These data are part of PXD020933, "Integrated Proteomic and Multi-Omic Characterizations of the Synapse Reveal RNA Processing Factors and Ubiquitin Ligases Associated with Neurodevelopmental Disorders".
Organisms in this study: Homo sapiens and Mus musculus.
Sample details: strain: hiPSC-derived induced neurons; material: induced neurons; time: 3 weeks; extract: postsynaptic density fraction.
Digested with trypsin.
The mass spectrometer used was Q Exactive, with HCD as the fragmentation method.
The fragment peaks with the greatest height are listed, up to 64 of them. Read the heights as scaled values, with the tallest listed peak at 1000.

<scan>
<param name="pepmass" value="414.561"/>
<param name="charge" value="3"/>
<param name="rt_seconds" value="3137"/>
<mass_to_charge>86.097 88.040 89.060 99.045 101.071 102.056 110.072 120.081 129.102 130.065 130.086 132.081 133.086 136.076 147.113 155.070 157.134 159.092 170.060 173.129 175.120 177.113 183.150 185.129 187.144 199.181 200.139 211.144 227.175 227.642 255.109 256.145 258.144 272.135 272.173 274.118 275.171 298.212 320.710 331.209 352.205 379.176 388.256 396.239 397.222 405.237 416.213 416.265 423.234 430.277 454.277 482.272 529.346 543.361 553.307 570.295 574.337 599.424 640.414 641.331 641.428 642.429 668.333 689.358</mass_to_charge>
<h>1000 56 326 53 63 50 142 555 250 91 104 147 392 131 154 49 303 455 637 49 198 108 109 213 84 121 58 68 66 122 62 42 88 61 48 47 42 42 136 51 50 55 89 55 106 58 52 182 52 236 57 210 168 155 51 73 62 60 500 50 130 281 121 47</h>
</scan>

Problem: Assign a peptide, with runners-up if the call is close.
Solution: DRPLADWLQK 0.99

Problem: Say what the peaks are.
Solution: y1+ = 147.11 | y2+ = 275.17 | y3+ = 388.26 | y4+ = 574.34 | y5+ = 689.36 | b2+ = 272.14 | b4+ = 482.27 | b5+ = 553.31 | b6+ = 668.33 | y1-H2O+ = 129.10 | y1-NH3+ = 130.09 | y2-NH3+ = 258.14 | b2-NH3+ = 255.11 | a1+ = 88.04 | a4+ = 454.28 | Imm-L/I = 86.10 | Imm-Q = 101.07 | Imm-W = 159.09

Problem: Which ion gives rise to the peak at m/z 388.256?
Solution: Identity of m/z 388.256: y3+ - the last 3 residues (LQK), charge 1+.

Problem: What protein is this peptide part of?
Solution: Phosphatidylinositol 4-phosphate 3-kinase C2 domain-containing subunit beta (PIK3C2B, O00750, Homo sapiens), residues 1153 to 1162 (other genes whose proteins hold it: 1).

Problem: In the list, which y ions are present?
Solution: y1, y2, y3, y4 and y5.

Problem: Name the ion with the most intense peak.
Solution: Assignment for m/z 86.097: Imm-L/I, i.e. the immonium ion of leucine or isoleucine.